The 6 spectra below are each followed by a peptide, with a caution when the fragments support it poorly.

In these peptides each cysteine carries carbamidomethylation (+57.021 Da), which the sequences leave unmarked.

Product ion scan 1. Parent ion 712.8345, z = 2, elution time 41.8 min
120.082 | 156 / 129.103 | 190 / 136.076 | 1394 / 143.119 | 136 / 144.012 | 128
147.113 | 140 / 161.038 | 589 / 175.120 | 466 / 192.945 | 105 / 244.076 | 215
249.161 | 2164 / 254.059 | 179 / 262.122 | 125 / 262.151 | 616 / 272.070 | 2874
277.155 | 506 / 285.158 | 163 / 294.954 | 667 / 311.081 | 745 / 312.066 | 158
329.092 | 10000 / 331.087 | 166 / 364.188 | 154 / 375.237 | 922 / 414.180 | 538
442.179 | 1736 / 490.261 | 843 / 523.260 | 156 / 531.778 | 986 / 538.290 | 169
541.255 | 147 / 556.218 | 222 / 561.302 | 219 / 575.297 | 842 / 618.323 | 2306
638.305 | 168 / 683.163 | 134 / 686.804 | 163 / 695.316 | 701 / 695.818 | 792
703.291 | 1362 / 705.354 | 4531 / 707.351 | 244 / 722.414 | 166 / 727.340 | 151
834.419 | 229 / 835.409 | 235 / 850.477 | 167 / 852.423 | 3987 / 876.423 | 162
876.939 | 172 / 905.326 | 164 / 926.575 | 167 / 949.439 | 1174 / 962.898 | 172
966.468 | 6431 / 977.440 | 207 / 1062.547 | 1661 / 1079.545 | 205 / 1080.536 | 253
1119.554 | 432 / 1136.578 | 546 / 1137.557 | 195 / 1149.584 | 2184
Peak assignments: y1 +R = 175.12 | y2 +S = 262.15 | y3 +L = 375.24 | y4 +D = 490.26 | y5 +A = 561.30 | y6 +G = 618.32 | y7 +S = 705.35 | y8 +F = 852.42 | y9 +N = 966.47 | y10 +L = 1079.55 | y11 +G = 1136.58 | y8-H2O = 834.42 | y9-NH3 = 949.44 | y11-NH3 = 1119.55 | b2-NH3 = 272.07 | b3-NH3 = 329.09 | b4-NH3 = 442.18 | b5-NH3 = 556.22 | b6-NH3 = 703.29 | NF internal = 262.12 | GLN internal = 285.16 | F immonium = 120.08
Candidate: CQGLNFSGADLSR
Conf.: very strong, 99%
Error: +2.1 ppm | Observed mass: 1423.654 Da

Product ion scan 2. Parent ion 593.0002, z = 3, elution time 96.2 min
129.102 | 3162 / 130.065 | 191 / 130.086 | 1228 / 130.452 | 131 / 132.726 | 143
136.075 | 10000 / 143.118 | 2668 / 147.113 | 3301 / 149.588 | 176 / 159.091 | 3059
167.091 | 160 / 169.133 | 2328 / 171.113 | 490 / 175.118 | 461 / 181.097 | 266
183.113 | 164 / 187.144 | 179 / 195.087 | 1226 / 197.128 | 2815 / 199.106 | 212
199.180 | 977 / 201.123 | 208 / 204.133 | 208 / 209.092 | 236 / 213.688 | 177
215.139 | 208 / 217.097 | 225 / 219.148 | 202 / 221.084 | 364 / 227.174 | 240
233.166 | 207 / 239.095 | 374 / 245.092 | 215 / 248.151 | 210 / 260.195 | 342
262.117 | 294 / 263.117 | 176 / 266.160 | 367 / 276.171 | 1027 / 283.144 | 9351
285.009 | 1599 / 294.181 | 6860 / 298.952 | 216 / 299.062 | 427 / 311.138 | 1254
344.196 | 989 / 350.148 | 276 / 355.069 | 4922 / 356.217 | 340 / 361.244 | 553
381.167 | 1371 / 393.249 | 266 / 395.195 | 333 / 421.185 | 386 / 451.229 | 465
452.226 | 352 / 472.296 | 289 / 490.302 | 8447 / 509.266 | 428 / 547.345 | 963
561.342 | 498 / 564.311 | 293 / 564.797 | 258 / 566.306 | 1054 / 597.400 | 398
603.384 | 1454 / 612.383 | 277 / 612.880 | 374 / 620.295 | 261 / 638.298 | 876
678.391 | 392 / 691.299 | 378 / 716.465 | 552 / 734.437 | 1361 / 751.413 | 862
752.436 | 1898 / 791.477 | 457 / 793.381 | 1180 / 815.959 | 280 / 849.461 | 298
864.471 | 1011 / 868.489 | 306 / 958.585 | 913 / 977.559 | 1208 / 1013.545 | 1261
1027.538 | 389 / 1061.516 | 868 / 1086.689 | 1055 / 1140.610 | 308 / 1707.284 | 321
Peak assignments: y1 +K = 147.11 | y2 +F = 294.18 | y3 +V = 393.25 | y3²⁺ = 197.13 | y4 +P = 490.30 | y5 +I = 603.38 | y6 +L = 716.47 | y9 +KEI = 1086.69 | y10²⁺ +H = 612.38 | b2 +FY = 311.14 | b5 +WGH = 691.30 | b8 +KEI = 1061.52 | y1-H2O = 129.10 | y1-NH3 = 130.09 | y2-H2O = 276.17 | a2 = 283.14 | GH-CO internal = 167.09 | GH internal = 195.09 | IL-CO internal = 199.18 | IL internal = 227.17 | HK internal = 266.16 | PVF internal = 344.20 | YW internal = 350.15 | EIL internal = 356.22 | WGH internal = 381.17 | GHKE internal = 452.23 | Y immonium = 136.08 | W immonium = 159.09 | y10²⁺+i = 612.88
Candidate: FYWGHKEILIPVFK
Conf.: very strong, 99%
Error: +1.4 ppm | Observed mass: 1775.979 Da

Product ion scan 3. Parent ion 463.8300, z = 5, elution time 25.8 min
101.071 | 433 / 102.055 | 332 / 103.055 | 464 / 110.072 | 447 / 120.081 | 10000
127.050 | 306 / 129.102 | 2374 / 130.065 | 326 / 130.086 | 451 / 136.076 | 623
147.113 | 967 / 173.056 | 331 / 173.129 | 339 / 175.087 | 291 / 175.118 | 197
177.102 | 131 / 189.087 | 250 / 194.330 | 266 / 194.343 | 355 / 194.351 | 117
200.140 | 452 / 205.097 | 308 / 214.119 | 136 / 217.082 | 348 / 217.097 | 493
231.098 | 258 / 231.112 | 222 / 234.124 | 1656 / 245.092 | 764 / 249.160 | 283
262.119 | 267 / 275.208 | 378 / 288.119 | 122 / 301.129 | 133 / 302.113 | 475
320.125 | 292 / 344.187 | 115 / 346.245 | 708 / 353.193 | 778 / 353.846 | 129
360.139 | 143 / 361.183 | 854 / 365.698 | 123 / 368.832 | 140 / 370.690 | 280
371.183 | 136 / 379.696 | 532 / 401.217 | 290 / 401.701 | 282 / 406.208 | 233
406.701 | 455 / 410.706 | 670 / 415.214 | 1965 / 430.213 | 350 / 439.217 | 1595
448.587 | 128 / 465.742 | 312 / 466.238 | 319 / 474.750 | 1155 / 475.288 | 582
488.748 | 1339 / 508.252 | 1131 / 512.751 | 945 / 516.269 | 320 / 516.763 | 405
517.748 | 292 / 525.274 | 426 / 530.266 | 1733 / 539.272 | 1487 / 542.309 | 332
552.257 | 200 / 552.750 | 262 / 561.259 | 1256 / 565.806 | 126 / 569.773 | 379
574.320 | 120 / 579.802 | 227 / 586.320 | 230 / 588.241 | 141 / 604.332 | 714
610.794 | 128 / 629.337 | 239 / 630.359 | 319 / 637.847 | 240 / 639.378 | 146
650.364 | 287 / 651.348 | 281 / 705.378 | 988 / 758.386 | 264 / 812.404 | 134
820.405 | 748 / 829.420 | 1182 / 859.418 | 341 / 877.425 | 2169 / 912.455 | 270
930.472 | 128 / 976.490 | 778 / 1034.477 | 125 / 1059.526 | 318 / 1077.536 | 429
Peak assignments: y1 +K = 147.11 | y2 +K = 275.21 | y3 +A = 346.25 | y4 +E = 475.29 | y5 +E = 604.33 | y6 +T = 705.38 | y6²⁺ = 353.19 | y7 +D = 820.41 | y7²⁺ = 410.71 | y8 +G = 877.43 | y8²⁺ = 439.22 | y9²⁺ +F = 512.75 | b4 = 542.31 | b5 +S = 629.34 | b6 +E = 758.39 | b6²⁺ = 379.70 | b7 +A = 829.42 | b7²⁺ = 415.21 | b8 +F = 976.49 | b8²⁺ = 488.75 | b9 +T = 1077.54 | b9²⁺ = 539.27 | y1-H2O = 129.10 | y1-NH3 = 130.09 | y5-H2O = 586.32 | y6-H2O²⁺ = 344.19 | y7-H2O²⁺ = 401.70 | y8-H2O = 859.42 | y8-H2O²⁺ = 430.21 | y10-H2O²⁺ = 561.26 | y11-H2O²⁺ = 610.79 | b6-H2O²⁺ = 370.69 | b6-NH3²⁺ = 371.18 | b7-H2O²⁺ = 406.21 | b7-NH3²⁺ = 406.70 | b9-H2O = 1059.53 | b9-H2O²⁺ = 530.27 | b10-H2O²⁺ = 579.80 | GD internal = 173.06 | FG-CO internal = 177.10 | SE-CO internal = 189.09 | AK internal = 200.14 | FG internal = 205.10 | SE internal = 217.08 | TE internal = 231.10 | SEA internal = 288.12 | YH internal = 301.13 | N[+0.9840]FG internal = 320.13 | TEE internal = 360.14 | E immonium = 102.06 | H immonium = 110.07 | F immonium = 120.08 | Y immonium = 136.08
Candidate: KLYHSEAFTVN[+0.9840]FGDTEEAKK
Conf.: moderate, 65%
Other contenders: KLYHSEAFTVNFGDTEEAKK isolated at M+1 - very weak, 35%
The 1 Da shift has two readings: isotope or deamidation.
Observed mass: 2314.114 Da

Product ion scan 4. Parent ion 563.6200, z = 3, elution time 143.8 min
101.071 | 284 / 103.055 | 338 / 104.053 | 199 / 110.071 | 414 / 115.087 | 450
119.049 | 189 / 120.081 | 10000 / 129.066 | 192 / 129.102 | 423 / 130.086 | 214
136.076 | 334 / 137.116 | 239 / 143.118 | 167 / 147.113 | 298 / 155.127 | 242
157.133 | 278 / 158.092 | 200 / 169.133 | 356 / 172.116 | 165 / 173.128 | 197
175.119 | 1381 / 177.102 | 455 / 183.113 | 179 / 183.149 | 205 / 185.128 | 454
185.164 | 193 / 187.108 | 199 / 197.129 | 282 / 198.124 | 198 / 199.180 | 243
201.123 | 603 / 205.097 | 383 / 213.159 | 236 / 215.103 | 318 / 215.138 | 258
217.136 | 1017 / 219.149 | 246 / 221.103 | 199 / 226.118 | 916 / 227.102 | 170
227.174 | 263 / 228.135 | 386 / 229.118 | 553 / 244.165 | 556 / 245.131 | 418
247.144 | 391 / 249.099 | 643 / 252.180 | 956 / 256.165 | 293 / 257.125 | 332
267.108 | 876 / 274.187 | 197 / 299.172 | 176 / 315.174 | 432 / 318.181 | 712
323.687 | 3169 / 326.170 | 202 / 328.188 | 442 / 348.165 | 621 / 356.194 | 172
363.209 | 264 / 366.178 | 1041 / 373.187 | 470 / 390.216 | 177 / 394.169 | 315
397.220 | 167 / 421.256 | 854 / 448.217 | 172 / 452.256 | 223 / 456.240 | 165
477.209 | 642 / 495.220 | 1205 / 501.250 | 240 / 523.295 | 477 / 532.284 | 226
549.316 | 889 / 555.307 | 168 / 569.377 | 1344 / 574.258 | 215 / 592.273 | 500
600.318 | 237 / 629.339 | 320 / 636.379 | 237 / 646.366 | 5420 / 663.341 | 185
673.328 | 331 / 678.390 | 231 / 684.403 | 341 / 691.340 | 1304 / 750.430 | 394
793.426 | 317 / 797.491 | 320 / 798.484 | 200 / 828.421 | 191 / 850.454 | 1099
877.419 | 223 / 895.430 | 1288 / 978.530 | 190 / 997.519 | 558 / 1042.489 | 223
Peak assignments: y1 +R = 175.12 | y2 +V = 274.19 | y3 +F = 421.26 | y4 +Q = 549.32 | y5 +P = 646.37 | y5²⁺ = 323.69 | y6 +F = 793.43 | y6²⁺ = 397.22 | y7 +G = 850.45 | y8 +F = 997.52 | b2 +EH = 267.11 | b3 +V = 366.18 | b4 +E = 495.22 | b5 +P = 592.27 | b6 +V = 691.34 | b8 +FG = 895.43 | b8²⁺ = 448.22 | b9 +F = 1042.49 | y1-NH3 = 158.09 | y4-NH3 = 532.28 | y5-NH3 = 629.34 | y5-NH3²⁺ = 315.17 | b2-H2O = 249.10 | b3-H2O = 348.17 | b4-H2O = 477.21 | b5-H2O = 574.26 | b6-H2O = 673.33 | b8-H2O = 877.42 | a6 = 663.34 | PV-CO internal = 169.13 | FG-CO internal = 177.10 | PV internal = 197.13 | PQ-CO internal = 198.12 | VE-CO internal = 201.12 | FG internal = 205.10 | VF-CO internal = 219.15 | PQ internal = 226.12 | EP internal = 227.10 | VE internal = 229.12 | VF internal = 247.14 | VEP internal = 326.17 | FPQ internal = 373.19 | Q immonium = 101.07 | H immonium = 110.07 | F immonium = 120.08
Candidate: EHVEPVFGFPQFVR isolated at M+1
Conf.: strong, 90%
Observed mass: 1687.838 Da (M+1 peak)

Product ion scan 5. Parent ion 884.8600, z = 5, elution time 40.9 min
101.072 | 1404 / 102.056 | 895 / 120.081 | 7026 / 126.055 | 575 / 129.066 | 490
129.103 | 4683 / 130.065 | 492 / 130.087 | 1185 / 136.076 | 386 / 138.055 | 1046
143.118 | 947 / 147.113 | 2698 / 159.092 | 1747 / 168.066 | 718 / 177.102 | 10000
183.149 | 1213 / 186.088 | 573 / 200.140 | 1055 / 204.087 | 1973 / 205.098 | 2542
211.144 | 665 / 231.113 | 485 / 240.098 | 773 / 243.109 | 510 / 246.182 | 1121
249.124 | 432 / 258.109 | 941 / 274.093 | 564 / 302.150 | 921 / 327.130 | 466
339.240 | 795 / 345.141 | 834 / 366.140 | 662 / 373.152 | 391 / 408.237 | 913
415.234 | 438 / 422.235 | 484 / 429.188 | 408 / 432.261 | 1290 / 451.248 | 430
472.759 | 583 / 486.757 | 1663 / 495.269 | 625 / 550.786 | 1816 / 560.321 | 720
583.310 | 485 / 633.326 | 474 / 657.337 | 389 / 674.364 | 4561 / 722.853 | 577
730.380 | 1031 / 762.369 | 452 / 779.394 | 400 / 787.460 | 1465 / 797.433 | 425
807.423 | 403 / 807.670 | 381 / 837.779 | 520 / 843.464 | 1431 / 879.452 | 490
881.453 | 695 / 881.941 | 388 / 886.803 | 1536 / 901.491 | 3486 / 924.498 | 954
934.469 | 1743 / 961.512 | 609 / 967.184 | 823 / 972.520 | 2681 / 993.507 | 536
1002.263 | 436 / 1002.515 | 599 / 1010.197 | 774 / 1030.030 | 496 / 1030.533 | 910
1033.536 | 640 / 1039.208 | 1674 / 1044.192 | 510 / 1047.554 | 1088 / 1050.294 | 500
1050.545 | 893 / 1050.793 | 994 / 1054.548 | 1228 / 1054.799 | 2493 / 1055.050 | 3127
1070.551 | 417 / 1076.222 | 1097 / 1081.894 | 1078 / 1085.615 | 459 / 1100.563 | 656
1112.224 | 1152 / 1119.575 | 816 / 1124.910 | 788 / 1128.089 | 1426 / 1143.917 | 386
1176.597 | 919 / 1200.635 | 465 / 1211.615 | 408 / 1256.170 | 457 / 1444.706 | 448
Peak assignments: y1 +K = 147.11 | y2 +V = 246.18 | y3 +W = 432.26 | y4 +Q = 560.32 | y5 +N = 674.36 | y7 +NI = 901.49 | y7²⁺ = 451.25 | y8 +A = 972.52 | y9 +L = 1085.62 | y10 +D = 1200.64 | y12 +ED = 1444.71 | y12²⁺ = 722.85 | y15²⁺ +GKQ = 879.45 | y18²⁺ +SLT = 1030.03 | y20²⁺ +PV = 1128.09 | y23²⁺ +GAK = 1256.17 | y23³⁺ = 837.78 | y24³⁺ +F = 886.80 | y25³⁺ +L = 924.50 | y26³⁺ +Q = 967.18 | y27³⁺ +E = 1010.20 | y28³⁺ +S = 1039.21 | y29³⁺ +Q = 1081.89 | y30³⁺ +E = 1124.91 | b2 +GF = 205.10 | b3 +P = 302.15 | b4 +I = 415.23 | b8 = 934.47 | b9 +L = 1047.55 | b10 +E = 1176.60 | b30³⁺ = 1112.22 | b33³⁺ +LAN = 1211.62 | y1-H2O = 129.10 | y1-NH3 = 130.09 | y5-NH3 = 657.34 | y19-H2O²⁺ = 1070.55 | y20-NH3²⁺ = 1119.58 | b9-NH3 = 1030.53 | a2 = 177.10 | GA internal = 129.07 | PI-CO internal = 183.15 | AN internal = 186.09 | AK internal = 200.14 | PI internal = 211.14 | EQ-H2O internal = 240.10 | NQ internal = 243.11 | EQ internal = 258.11 | EQS-H2O internal = 327.13 | PIK internal = 339.24 | EQS internal = 345.14 | NQW internal = 429.19 | PIKED internal = 583.31 | PIKEDF internal = 730.38 | Q immonium = 101.07 | E immonium = 102.06 | F immonium = 120.08 | W immonium = 159.09
Candidate: GFPIKEDFLEQSEQLFGAKPVSLTGKQEDDLANINQWVK isolated at M+1
Conf.: strong, 85%
Other contenders: none of these - very weak, 15%
Observed mass: 4419.264 Da (M+1 peak)

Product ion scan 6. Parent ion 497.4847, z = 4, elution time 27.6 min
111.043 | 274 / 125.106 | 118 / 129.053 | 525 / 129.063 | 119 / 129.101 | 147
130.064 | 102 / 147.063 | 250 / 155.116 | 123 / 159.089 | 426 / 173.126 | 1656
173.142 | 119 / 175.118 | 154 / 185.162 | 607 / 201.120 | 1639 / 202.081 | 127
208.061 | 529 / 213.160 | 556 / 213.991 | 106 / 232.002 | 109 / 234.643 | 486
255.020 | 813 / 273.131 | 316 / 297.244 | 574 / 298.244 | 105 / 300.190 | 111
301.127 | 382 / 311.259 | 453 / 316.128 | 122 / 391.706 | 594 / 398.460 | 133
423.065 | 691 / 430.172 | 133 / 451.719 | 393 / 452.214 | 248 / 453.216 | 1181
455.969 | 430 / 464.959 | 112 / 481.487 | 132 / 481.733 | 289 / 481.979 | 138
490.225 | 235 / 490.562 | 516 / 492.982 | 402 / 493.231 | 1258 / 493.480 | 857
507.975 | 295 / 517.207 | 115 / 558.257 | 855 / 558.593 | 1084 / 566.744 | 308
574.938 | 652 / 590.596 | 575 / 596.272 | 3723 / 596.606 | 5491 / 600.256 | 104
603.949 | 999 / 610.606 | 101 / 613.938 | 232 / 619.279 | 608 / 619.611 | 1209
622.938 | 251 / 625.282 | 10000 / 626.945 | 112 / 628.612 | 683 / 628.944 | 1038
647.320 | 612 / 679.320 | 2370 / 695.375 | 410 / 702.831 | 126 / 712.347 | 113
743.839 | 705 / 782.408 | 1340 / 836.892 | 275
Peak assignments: y1 +R = 175.12 | y3²⁺ +HR = 234.64 | y7²⁺ = 451.72 | y9²⁺ +DD = 566.74 | y11²⁺ +PK = 679.32 | y11³⁺ = 453.22 | y12²⁺ +E = 743.84 | y13³⁺ +W = 558.26 | y14³⁺ +N = 596.27 | y15³⁺ +S = 625.28 | b2 +LS = 201.12 | y11-CH4SO²⁺ = 647.32 | a2 = 173.13 | precursor-CH4SO⁴⁺ = 481.49 | precursor-H2O⁴⁺ = 492.98 | precursor-NH3⁴⁺ = 493.23 | SN internal = 202.08 | WE internal = 316.13 | NWE internal = 430.17 | SNWE internal = 517.21 | W immonium = 159.09 | precursor-NH3⁴⁺+i = 493.48 | y13³⁺+i = 558.59 | y14³⁺+i = 596.61
Candidate: LSNWEPKDDAM[+15.9949]SEHRR
Conf.: very strong, 99%
Error: +4.2 ppm | Observed mass: 1985.910 Da

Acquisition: The sample material stems from Homo sapiens. Digestion: trypsin. Fragmentation used: HCD.